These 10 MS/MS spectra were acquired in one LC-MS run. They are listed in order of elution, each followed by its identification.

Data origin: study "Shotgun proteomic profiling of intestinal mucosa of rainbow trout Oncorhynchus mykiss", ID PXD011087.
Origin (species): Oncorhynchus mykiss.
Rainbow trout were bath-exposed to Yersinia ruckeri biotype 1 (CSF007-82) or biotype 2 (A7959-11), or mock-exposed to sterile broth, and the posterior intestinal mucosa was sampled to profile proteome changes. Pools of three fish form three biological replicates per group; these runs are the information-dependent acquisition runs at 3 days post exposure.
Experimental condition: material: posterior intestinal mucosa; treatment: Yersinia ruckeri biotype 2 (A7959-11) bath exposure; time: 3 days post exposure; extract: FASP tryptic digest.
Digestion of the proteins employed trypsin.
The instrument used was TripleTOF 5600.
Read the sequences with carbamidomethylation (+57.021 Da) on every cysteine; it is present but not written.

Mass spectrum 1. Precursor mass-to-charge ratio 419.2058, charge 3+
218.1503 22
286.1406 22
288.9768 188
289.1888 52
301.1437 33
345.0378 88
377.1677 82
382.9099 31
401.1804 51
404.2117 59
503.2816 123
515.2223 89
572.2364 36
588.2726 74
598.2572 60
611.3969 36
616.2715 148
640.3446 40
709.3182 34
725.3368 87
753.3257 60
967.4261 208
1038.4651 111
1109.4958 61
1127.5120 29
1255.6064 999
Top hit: RDENTHVDAAK
Assignment confidence: 0.99
Modifications: none
Monoisotopic mass: 1254.5953 Da
Matched intensity: 83%
Cleavages seen: 8 of 10
Measured neutral mass: 1254.596 Da
Matched peaks: 218.1503 y2; 286.1406 int(VDA); 289.1888 y3; 377.1677 b6++; 401.1804 b3; 404.2117 y4; 503.2816 y5; 515.2223 b4; 588.2726 a5; 598.2572 b5-H2O; 616.2715 b5; 640.3446 y6; 725.3368 a6; 753.3257 b6; 967.4261 b8; 1038.4651 b9; 1109.4958 b10; 1255.6064 p

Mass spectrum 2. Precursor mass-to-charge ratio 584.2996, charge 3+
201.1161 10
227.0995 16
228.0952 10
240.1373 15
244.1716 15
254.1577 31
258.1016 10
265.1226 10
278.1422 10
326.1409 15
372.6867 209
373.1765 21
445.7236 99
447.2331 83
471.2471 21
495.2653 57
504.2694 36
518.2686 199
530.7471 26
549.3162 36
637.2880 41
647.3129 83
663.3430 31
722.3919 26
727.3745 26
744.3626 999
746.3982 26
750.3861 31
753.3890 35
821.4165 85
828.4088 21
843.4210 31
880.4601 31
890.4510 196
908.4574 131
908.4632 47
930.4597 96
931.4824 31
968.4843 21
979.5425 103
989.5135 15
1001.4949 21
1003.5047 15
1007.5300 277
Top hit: PRPPTNSASVPEAGQSR
Assignment confidence: 0.90
Modifications: none
Monoisotopic mass: 1749.8758 Da
Matched intensity: 83%
Cleavages seen: 9 of 16
Measured neutral mass: 1749.877 Da
Matched peaks: 254.1577 b2; 372.6867 y7++; 373.1765 y3-NH3; 445.7236 b9-H2O++; 447.2331 y4; 495.2653 b10-H2O++; 504.2694 b10++; 518.2686 y5; 549.3162 b5; 647.3129 y6; 722.3919 a7; 744.3626 y7; 750.3861 b7; 821.4165 b8; 843.4210 y8; 880.4601 a9; 890.4510 b9-H2O; 908.4574 b9; 930.4597 y9; 989.5135 b10-H2O; 1001.4949 y10; 1007.5300 b10

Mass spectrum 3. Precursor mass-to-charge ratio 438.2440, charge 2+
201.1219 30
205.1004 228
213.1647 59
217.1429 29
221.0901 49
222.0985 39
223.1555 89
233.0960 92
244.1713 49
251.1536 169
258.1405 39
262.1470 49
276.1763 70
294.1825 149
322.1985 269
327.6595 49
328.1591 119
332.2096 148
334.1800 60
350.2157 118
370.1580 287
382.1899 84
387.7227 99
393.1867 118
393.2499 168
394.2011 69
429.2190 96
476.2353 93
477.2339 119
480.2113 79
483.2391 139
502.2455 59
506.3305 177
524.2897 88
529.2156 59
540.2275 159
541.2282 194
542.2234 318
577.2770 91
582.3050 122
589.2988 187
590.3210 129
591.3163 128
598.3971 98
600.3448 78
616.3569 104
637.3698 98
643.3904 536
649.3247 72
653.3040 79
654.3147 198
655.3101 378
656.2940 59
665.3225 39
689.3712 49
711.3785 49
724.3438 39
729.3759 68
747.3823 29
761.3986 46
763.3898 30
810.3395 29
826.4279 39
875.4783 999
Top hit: TMHIVFK
Assignment confidence: 0.99
Modifications: none
Monoisotopic mass: 874.4735 Da
Matched intensity: 43%
Cleavages seen: 6 of 6
Measured neutral mass: 874.473 Da
Matched peaks: 205.1004 a2; 233.0960 b2; 294.1825 y2; 322.1985 y5++; 370.1580 b3; 382.1899 int(MHI); 387.7227 y6++; 393.2499 y3; 483.2391 b4; 506.3305 y4; 582.3050 b5; 643.3904 y5; 711.3785 b6-H2O; 729.3759 b6; 875.4783 p

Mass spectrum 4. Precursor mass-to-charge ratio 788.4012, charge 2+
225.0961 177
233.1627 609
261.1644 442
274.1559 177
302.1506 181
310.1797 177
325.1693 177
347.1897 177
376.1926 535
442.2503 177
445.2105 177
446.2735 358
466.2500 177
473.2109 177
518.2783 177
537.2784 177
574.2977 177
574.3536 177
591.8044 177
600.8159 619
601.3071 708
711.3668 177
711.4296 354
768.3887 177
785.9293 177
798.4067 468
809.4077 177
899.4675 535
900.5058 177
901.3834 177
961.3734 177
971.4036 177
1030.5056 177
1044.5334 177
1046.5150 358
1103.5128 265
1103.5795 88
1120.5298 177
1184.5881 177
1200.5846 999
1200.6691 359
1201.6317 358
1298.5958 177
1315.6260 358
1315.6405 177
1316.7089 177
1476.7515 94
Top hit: FIDPGFTSHQTVAR
Assignment confidence: 0.90
Modifications: none
Monoisotopic mass: 1574.7841 Da
Matched intensity: 34%
Cleavages seen: 6 of 13
Measured neutral mass: 1574.788 Da
Matched peaks: 233.1627 a2; 261.1644 b2; 302.1506 int(PGF); 376.1926 b3; 446.2735 y4; 591.8044 y11-H2O++; 600.8159 y11++; 798.4067 y7; 899.4675 y8; 1103.5795 y10; 1298.5958 y12-NH3; 1315.6405 y12

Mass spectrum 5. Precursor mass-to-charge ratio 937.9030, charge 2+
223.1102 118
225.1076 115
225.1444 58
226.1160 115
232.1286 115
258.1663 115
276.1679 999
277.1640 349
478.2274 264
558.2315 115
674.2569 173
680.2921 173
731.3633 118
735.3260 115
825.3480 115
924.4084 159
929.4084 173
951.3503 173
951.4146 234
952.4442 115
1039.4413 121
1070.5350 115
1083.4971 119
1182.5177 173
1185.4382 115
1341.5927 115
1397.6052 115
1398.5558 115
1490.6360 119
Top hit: GWASDRYDVMSESDTR
Assignment confidence: 0.90
Modifications: none
Monoisotopic mass: 1873.7901 Da
Matched intensity: 38%
Cleavages seen: 5 of 15
Measured neutral mass: 1873.791 Da
Matched peaks: 276.1679 y2; 478.2274 y4; 825.3480 y7; 924.4084 y8; 1039.4413 y9; 1341.5927 y11-NH3; 1397.6052 b12

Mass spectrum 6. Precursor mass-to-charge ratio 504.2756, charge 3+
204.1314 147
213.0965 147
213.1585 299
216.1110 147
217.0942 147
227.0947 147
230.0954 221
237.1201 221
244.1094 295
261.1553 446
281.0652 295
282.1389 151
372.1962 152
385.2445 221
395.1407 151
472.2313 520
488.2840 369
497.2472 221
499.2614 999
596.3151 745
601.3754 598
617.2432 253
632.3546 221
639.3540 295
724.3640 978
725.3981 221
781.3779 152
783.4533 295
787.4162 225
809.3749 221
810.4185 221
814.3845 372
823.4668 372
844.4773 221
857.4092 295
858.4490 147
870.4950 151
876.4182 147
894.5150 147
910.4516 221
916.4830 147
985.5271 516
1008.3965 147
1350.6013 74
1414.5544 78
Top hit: IRNDPAGWLNINK
Assignment confidence: 0.99
Modifications: none
Monoisotopic mass: 1509.8052 Da
Matched intensity: 36%
Cleavages seen: 7 of 12
Measured neutral mass: 1509.805 Da
Matched peaks: 261.1553 y2; 488.2840 y4; 499.2614 b4; 596.3151 b5; 601.3754 y5; 724.3640 b7; 844.4773 y7; 910.4516 b8

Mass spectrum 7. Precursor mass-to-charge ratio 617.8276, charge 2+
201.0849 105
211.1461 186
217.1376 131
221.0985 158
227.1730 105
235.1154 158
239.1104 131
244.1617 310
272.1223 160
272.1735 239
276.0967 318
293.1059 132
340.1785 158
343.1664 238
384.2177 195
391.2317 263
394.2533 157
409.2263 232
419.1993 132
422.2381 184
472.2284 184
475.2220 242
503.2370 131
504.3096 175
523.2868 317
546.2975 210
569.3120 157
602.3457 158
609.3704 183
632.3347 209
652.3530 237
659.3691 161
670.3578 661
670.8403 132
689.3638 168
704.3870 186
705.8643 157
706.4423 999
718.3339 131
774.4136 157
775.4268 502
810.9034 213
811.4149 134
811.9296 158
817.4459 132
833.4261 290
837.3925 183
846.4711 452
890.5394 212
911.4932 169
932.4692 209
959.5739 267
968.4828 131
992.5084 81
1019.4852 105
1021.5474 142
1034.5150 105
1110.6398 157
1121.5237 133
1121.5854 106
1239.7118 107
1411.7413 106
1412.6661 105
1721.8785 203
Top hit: SGMLAAEAIFPK
Assignment confidence: 0.99
Modifications: none
Monoisotopic mass: 1233.6427 Da
Matched intensity: 17%
Cleavages seen: 7 of 11
Measured neutral mass: 1233.641 Da
Matched peaks: 244.1617 y2; 276.0967 b3; 391.2317 y3; 504.3096 y4; 704.3870 y6; 775.4268 y7; 846.4711 y8

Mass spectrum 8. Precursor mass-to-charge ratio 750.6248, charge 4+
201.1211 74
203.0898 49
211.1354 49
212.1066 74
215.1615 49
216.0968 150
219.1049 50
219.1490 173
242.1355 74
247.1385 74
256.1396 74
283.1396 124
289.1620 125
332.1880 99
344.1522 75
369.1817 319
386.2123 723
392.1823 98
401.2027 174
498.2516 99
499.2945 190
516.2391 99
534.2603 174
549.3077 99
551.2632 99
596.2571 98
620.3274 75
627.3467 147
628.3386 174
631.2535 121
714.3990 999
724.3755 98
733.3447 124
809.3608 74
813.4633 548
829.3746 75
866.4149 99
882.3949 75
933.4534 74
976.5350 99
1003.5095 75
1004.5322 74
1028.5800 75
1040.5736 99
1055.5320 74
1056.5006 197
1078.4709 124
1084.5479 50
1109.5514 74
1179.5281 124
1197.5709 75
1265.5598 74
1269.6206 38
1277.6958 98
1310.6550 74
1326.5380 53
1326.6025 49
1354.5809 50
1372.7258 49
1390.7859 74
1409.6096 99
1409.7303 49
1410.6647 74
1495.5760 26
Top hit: VFATDLDDPESPNAHLSYTLVSQIPNR
Assignment confidence: 0.90
Modifications: none
Monoisotopic mass: 2998.4672 Da
Matched intensity: 51%
Cleavages seen: 9 of 26
Measured neutral mass: 2998.470 Da
Matched peaks: 212.1066 int(PN); 219.1490 a2; 283.1396 int(PNA); 289.1620 y2; 369.1817 y3-NH3; 386.2123 y3; 401.2027 int(ATDL); 499.2945 y4; 516.2391 b5-H2O; 534.2603 b5; 627.3467 y5; 714.3990 y6; 813.4633 y7; 1004.5322 y18-H2O++; 1277.6958 y11; 1390.7859 y12

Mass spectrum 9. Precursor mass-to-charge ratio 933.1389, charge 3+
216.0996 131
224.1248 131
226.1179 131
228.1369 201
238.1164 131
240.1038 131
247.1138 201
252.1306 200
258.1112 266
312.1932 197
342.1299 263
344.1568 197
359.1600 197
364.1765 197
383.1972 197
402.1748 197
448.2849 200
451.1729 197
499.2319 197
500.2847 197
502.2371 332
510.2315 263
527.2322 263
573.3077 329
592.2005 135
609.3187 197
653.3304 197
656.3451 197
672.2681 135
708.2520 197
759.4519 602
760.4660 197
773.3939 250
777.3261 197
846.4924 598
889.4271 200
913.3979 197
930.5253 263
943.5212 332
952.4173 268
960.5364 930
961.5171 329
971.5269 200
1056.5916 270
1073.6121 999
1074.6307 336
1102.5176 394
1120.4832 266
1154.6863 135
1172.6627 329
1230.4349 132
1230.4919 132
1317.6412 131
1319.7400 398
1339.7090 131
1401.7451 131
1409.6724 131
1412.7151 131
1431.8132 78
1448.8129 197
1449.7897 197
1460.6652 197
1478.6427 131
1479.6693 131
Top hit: GLETTATYDPATQEFVLNSPTITSIK
Assignment confidence: 0.90
Modifications: none
Monoisotopic mass: 2796.4069 Da
Matched intensity: 42%
Cleavages seen: 10 of 25
Measured neutral mass: 2796.395 Da
Matched peaks: 383.1972 b4-H2O; 448.2849 y4; 502.2371 b5; 759.4519 y7; 846.4924 y8; 943.5212 y9-NH3; 952.4173 b9; 960.5364 y9; 1056.5916 y10-NH3; 1073.6121 y10; 1102.5176 b11-H2O; 1154.6863 y11-H2O; 1172.6627 y11; 1319.7400 y12; 1448.8129 y13; 1460.6652 b14-H2O; 1478.6427 b14

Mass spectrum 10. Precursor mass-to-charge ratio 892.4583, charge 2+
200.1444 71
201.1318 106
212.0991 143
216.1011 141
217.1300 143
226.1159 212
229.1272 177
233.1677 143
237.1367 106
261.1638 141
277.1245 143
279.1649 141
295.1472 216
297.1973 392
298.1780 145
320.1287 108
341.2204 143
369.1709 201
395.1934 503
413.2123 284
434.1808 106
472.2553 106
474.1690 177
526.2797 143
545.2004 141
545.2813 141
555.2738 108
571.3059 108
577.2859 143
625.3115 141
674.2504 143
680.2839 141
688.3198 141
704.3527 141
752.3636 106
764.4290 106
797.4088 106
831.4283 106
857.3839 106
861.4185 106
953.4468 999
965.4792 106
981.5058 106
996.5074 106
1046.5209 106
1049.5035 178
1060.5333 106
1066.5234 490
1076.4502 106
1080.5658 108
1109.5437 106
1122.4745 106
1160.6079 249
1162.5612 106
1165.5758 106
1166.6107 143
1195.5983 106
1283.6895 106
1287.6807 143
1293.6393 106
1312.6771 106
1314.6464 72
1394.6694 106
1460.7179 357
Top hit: GPGIFFVLPCTDSFVK
Assignment confidence: 0.90
Modifications: only the fixed ones
Monoisotopic mass: 1782.9015 Da
Matched intensity: 22%
Cleavages seen: 5 of 15
Measured neutral mass: 1782.902 Da
Matched peaks: 212.0991 b3; 472.2553 b5; 474.1690 int(PCTD); 953.4468 y8; 1049.5035 y9-NH3; 1066.5234 y9; 1165.5758 y10; 1312.6771 y11